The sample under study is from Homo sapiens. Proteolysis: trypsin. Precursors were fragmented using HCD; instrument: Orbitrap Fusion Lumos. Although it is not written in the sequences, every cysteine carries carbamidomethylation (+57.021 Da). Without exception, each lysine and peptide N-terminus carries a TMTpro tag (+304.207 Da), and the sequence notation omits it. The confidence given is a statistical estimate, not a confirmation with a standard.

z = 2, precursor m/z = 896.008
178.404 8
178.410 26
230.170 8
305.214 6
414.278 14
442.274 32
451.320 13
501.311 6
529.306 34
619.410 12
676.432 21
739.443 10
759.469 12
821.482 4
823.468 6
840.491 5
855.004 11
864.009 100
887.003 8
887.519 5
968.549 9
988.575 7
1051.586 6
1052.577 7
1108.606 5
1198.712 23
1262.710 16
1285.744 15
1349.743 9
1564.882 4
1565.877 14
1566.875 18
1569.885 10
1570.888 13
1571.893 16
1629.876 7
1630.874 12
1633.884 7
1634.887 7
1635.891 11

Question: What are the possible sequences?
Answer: HSPLTQM(ox)GPAK [confident, 99%]

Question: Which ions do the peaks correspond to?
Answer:
y1	451.320
y3	619.410
y4	676.432
y5	823.468
y7	1052.577
y9	1262.710
y10	1349.743
b1	442.274
b2	529.306
b4	739.443
b5	840.491
b6	968.549
y5-CH4SO	759.469
y7-CH4SO	988.575
y9-CH4SO	1198.712
y10-CH4SO	1285.744
b7-CH4SO	1051.586
b8-CH4SO	1108.606
a1	414.278
a2	501.311
precursor-CH4SO++	864.009
precursor-H2O++	887.003
intact tag	305.214